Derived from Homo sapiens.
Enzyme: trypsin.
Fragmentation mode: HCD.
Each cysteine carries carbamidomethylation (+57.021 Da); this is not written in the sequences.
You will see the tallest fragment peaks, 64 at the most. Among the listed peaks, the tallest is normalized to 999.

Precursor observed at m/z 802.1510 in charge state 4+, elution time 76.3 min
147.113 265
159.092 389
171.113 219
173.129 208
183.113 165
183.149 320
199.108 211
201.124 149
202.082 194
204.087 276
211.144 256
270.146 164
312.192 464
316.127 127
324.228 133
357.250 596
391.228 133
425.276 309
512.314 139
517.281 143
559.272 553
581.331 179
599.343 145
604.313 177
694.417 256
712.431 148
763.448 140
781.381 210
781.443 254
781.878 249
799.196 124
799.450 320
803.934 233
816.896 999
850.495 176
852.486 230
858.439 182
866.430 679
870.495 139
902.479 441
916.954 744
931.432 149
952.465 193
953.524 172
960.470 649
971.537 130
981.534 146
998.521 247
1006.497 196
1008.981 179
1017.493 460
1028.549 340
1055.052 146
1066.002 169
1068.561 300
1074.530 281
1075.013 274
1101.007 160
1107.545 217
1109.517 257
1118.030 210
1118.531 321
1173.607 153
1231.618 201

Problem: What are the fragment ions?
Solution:
816.896	y14 2+
916.954	y16 2+
866.430	y15 2+
960.470	y17 2+
357.250	y3
312.192	b3
902.479	y8
1118.531	y20 2+ isotope
799.450	b8
183.149	int(PL-CO)
425.276	b4
147.113	y1
1109.517	y20-NH3 2+
211.144	int(PL)
694.417	b7-H2O
781.443	b8-H2O
781.878	y13 2+ isotope
852.486	b9-H2O
171.113	a2
199.108	b2
1118.030	y20 2+
781.381	y13 2+
173.129	int(LS-CO)
202.082	int(SN)
1008.981	y18-NH3 2+
581.331	b6-H2O
604.313	y5
953.524	b10-H2O
1066.002	y19-NH3 2+
183.113	int(LS-H2O)
1173.607	y10
201.124	int(LS)
712.431	b7
599.343	b6
517.281	y4
870.495	b9
512.314	b5
324.228	int(PLL)
971.537	b10
316.127	int(SNN)

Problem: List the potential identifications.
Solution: TPLLSSLSATSNNSTVACIDRN[+0.9840]GLQSCPIK [0.95]

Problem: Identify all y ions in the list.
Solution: y1, y3, y4, y5, y8, y10, y13, y14, y15, y16, y17 and y20.

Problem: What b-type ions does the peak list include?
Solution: b2, b3, b4, b5, b6, b7, b8, b9 and b10.

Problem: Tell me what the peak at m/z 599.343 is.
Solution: m/z 599.343, ion b6, the first 6 residues (TPLLSS), charge 1+.